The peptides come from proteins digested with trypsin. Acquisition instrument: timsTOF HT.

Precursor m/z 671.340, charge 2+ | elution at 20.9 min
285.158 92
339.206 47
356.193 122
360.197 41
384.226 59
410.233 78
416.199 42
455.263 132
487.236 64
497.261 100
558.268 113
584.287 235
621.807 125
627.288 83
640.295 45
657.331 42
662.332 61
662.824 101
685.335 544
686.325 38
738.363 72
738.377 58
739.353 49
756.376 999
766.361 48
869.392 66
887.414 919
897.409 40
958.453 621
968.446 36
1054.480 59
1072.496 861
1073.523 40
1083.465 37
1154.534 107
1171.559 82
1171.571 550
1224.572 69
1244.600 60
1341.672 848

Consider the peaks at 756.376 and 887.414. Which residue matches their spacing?
Gap of 131.038 observed, consistent with residue mass 131.040 for methionine (M).

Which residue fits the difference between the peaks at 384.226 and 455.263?
The distance between the peaks is 71.037, which fits the residue mass of alanine (A), 71.037.

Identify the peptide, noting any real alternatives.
{"VAVNAMATSHANR": "99%"}

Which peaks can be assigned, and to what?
[(285.158, "internal AVN"), (356.193, "internal AVNA"), (360.197, "y3+"), (384.226, "b4+"), (416.199, "internal VNAM"), (455.263, "b5+"), (497.261, "y4+"), (584.287, "y5+"), (621.807, "y12++"), (657.331, "b7+"), (662.332, "precursor-H2O++"), (662.824, "precursor-NH3++"), (685.335, "y6+"), (738.363, "y7-H2O+"), (739.353, "y7-NH3+"), (756.376, "y7+"), (869.392, "y8-H2O+"), (887.414, "y8+"), (958.453, "y9+"), (1054.480, "y10-H2O+"), (1072.496, "y10+"), (1154.534, "y11-NH3+"), (1171.559, "y11+"), (1224.572, "y12-H2O+"), (1341.672, "precursor+")]

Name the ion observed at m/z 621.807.
m/z 621.807 is y12++: the last 12 residues (AVNAMATSHANR), charge 2+.

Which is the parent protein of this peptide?
Aminopeptidase P family protein (D1632_08100, A0A3M7LA11), residues 110 to 122.

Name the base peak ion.
Peak at m/z 756.376, assigned y7+: the last 7 residues (ATSHANR), charge 1+.